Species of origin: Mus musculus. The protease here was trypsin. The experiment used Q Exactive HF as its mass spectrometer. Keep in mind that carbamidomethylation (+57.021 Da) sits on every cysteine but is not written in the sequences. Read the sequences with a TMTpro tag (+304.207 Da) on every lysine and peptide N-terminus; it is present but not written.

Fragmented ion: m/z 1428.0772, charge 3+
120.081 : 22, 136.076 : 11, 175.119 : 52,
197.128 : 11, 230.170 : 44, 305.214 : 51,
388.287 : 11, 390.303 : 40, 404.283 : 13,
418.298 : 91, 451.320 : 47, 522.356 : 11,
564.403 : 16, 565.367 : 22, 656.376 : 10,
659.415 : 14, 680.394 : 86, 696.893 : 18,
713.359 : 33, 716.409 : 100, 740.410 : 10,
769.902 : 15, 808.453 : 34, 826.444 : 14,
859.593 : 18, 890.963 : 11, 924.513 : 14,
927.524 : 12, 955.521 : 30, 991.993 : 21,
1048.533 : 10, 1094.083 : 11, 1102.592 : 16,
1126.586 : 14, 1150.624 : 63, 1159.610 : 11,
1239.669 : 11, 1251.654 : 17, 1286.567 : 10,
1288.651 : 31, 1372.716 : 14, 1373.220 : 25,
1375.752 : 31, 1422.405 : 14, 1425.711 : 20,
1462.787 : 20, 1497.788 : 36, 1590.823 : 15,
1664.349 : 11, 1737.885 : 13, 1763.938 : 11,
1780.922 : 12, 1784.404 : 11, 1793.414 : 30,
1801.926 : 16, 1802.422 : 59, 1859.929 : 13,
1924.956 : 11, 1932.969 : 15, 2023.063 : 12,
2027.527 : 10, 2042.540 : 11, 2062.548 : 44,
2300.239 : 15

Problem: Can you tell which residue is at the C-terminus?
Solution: Arginine [R].

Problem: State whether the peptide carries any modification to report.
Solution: The answer is no.

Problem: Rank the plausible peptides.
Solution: LFDQFFGEHLLESDLFSTATSLSPFYLRPPSFLR
Est. probability: 99%

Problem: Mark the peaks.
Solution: y1 +R = 175.12; y6 = 716.41; y11²⁺ = 696.89; y12²⁺ +S = 740.41; y19²⁺ = 1094.08; y20 +L = 2300.24; y20²⁺ = 1150.62; y24²⁺ = 1372.72; y26²⁺ +HL = 1497.79; y28²⁺ +GE = 1590.82; y29²⁺ +F = 1664.35; y30²⁺ +F = 1737.89; y31²⁺ +Q = 1801.93; y33²⁺ +FD = 1932.97; b1 +L = 418.30; b2 +F = 565.37; b3 +D = 680.39; b4 +Q = 808.45; b5 +F = 955.52; b6 +F = 1102.59; b7 +G = 1159.61; b8 +E = 1288.65; b9 +H = 1425.71; b9²⁺ = 713.36; b10²⁺ +L = 769.90; b11²⁺ +L = 826.44; b12 +E = 1780.92; b12²⁺ = 890.96; b14²⁺ +SD = 991.99; b15²⁺ +L = 1048.53; y11-NH3 = 1375.75; y12-NH3 = 1462.79; y15-NH3 = 1763.94; y18-NH3 = 2023.06; y31-NH3²⁺ = 1793.41; a1 = 390.30; a5 = 927.52; p-NH3³⁺ = 1422.41; immonium F = 120.08; immonium Y = 136.08; tag ion = 305.21; y24²⁺ 13C = 1373.22; y31²⁺ 13C = 1802.42

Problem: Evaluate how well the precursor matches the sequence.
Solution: The m/z should be 1428.0777 in theory, so the error is -0.3 ppm.

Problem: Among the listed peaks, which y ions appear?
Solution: y1, y6, y11, y12, y19, y20, y24, y26, y28, y29, y30, y31 and y33.